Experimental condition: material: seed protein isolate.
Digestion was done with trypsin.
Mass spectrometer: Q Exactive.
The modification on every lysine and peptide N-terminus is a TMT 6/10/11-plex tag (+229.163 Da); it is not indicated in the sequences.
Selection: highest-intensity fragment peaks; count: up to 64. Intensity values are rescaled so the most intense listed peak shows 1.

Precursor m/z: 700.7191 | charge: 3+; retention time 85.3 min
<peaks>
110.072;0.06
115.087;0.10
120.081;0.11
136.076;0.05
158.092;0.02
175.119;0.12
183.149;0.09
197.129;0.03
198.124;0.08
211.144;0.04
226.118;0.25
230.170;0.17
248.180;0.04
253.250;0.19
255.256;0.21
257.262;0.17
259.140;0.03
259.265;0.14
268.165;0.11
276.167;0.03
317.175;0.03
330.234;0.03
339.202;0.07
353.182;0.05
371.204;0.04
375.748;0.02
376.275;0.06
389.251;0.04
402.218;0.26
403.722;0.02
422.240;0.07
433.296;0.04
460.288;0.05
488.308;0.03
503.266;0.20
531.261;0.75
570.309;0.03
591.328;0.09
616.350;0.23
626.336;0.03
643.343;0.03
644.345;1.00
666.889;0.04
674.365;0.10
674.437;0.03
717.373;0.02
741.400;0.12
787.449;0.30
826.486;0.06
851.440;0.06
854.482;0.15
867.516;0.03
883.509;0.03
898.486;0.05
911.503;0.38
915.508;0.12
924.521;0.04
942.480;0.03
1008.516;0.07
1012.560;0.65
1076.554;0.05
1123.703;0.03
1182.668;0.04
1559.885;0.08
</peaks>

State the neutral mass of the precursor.
2099.135 Da, the result of (m/z minus 1.00728) times 3.

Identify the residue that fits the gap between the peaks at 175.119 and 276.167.
The two peaks differ by 101.048; this matches threonine (T), residue mass 101.048.

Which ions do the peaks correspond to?
y1-NH3 (158.09), y1 (175.12), LP-CO internal (183.15), PQ-CO internal (198.12), LP internal (211.14), PQ internal (226.12), cleaved tag (230.17), y2-NH3 (259.14), PLG internal (268.17), y2 (276.17), IPQ internal (339.20), y3 (389.25), b2 (402.22), y4 (460.29), a3 (503.27), b3 (531.26), y5 (591.33), a4 (616.35), b4-H2O (626.34), b4 (644.35), y6-CH4SO (674.37), b5 (741.40), y7-CH4SO (787.45), a6 (826.49), y7 (851.44), b6 (854.48), a7 (883.51), b7 (911.50), y8-CH4SO (915.51), y9-CH4SO (1012.56), y9 (1076.55), y11-CH4SO (1182.67)

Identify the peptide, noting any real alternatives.
  GDELPLGIPQLM[+15.9949]MALTR 95%